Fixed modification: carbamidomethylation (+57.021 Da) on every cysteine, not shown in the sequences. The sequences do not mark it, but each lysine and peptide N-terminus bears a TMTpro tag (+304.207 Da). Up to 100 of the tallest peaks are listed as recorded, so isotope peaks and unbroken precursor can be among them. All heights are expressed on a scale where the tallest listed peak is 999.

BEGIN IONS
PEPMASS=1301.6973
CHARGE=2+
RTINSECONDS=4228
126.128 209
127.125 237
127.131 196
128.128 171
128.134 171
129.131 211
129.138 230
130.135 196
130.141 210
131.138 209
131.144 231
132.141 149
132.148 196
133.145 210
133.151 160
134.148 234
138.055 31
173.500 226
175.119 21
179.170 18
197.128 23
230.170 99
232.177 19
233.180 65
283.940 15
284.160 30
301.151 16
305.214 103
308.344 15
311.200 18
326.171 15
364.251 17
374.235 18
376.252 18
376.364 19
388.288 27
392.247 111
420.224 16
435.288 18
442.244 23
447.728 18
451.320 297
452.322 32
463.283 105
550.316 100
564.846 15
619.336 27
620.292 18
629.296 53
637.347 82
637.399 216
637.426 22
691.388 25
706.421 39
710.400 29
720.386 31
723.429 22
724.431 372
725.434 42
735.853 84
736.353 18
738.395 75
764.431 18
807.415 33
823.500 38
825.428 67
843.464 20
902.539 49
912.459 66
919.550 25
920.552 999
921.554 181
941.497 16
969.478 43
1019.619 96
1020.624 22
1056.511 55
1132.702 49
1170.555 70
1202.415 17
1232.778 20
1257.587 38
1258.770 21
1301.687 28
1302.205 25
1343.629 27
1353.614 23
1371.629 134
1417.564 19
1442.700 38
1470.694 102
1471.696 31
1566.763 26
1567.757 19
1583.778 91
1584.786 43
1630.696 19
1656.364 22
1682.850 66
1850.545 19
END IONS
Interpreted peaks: 451.320 [y1 +K]; 637.399 [y2 +W]; 724.431 [y3 +S]; 823.500 [y4 +V]; 920.552 [y5 +P]; 1019.619 [y6 +V]; 1132.702 [y7 +L]; 392.247 [b1 +S]; 463.283 [b2 +A]; 550.316 [b3 +S]; 637.347 [b4 +S]; 738.395 [b5 +T]; 825.428 [b6 +S]; 912.459 [b7 +S]; 969.478 [b8 +G]; 1056.511 [b9 +S]; 1170.555 [b10 +N]; 1257.587 [b11 +S]; 1371.629 [b12 +N]; 1470.694 [b13 +V]; 1583.778 [b14 +L]; 1682.850 [b15 +V]; 706.421 [y3-H2O]; 902.539 [y5-H2O]; 619.336 [b4-H2O]; 720.386 [b5-H2O]; 807.415 [b6-H2O]; 1353.614 [b12-H2O]; 1566.763 [b14-NH3]; 364.251 [a1]; 435.288 [a2]; 710.400 [a5]; 1343.629 [a12]; 1442.700 [a13]; 197.128 [internal VP]; 284.160 [internal PVS]; 301.151 [internal SNV]; 305.214 [intact tag]; 126.128 [reporter ion]; 127.125 [reporter ion]; 127.131 [reporter ion]; 128.128 [reporter ion]; 128.134 [reporter ion]; 129.131 [reporter ion]; 129.138 [reporter ion]; 130.135 [reporter ion]; 130.141 [reporter ion]; 131.138 [reporter ion]; 131.144 [reporter ion]; 132.141 [reporter ion]; 132.148 [reporter ion]; 133.145 [reporter ion]; 133.151 [reporter ion]; 134.148 [reporter ion]; 452.322 [y1 13C]; 725.434 [y3 13C]; 921.554 [y5 13C]; 1020.624 [y6 13C]; 1471.696 [b13 13C]; 1567.757 [b14-NH3 13C]; 1584.786 [b14 13C]
Putative IDs:
1) SASSTSSGSNSNVLVPVSWK [99%]
Mods: only the fixed ones
Molecular formula: C100[13C]14H186N26[15N]4O38
Theoretical neutral mass: 2601.3895 Da
Matched intensity: 86%
Bond coverage: 19 of 19
Stretches of unproven order: none

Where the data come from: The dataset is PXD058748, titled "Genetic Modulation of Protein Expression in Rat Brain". The sample comes from Rattus norvegicus. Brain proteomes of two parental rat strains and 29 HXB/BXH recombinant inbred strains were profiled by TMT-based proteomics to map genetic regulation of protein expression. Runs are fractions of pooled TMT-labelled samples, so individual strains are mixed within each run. The sample: material: whole brain. The protease used was trypsin. Fragment spectra were generated by HCD and measured on Orbitrap Fusion.